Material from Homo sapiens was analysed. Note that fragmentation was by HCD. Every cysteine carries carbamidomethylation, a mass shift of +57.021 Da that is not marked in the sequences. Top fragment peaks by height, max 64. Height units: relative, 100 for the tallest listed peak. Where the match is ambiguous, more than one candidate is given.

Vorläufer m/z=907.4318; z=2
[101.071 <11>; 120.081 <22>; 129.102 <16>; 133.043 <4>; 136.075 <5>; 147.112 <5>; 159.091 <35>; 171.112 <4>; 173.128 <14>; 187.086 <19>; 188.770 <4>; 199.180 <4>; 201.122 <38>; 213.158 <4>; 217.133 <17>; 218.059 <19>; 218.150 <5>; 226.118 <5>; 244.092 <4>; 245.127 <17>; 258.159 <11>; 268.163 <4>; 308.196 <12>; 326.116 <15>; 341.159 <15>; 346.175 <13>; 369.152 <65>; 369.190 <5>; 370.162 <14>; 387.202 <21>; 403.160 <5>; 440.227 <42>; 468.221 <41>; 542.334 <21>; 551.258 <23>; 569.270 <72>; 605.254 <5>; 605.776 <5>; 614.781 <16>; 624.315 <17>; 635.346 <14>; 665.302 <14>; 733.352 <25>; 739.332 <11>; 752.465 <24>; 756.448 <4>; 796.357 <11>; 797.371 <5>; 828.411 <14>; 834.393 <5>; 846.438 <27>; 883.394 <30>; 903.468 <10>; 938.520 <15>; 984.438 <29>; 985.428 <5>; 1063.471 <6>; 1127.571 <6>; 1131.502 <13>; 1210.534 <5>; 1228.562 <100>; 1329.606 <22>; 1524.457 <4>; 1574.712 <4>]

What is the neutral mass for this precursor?
1812.849 Da, the result of (m/z minus 1.00728) times 2.

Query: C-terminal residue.
Phenylalanine (F).

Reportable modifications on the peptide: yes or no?
No, there is none to report.

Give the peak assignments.
326.116: y2 +CF; 624.315: y5 +KIG; 739.332: y6 +D; 796.357: y7 +G; 883.394: y8 +S; 984.438: y9 +T; 1131.502: y10 +F; 1228.562: y11 +P; 614.781: y11(2+); 1329.606: y12 +T; 665.302: y12(2+); 1210.534: y11-H2O; 605.776: y11-H2O(2+); 834.393: y15-H2O(2+); 369.152: b3-NH3; 468.221: b4-NH3; 569.270: b5-NH3; 101.071: a1; 171.112: internal IG; 173.128: internal VT-CO; 201.122: internal VT; 217.133: internal PF-CO; 218.059: internal GC; 245.127: internal PF; 346.175: internal TPF; 369.190: internal WVT-H2O; 387.202: internal WVT; 605.254: internal PFTSGD; 120.081: imm(F); 133.043: imm(C(cam)); 159.091: imm(W)

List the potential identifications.
QAWVTPFTSGDKIGCF
Confidence: very strong, 99%

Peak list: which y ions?
y2, y5, y6, y7, y8, y9, y10, y11 and y12.

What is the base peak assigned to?
m/z 1228.562 corresponds to y11, i.e. the last 11 residues (PFTSGDKIGCF), charge 1+.

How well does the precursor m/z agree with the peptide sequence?
The mass error is -0.8 ppm, as the calculated m/z is 907.4325.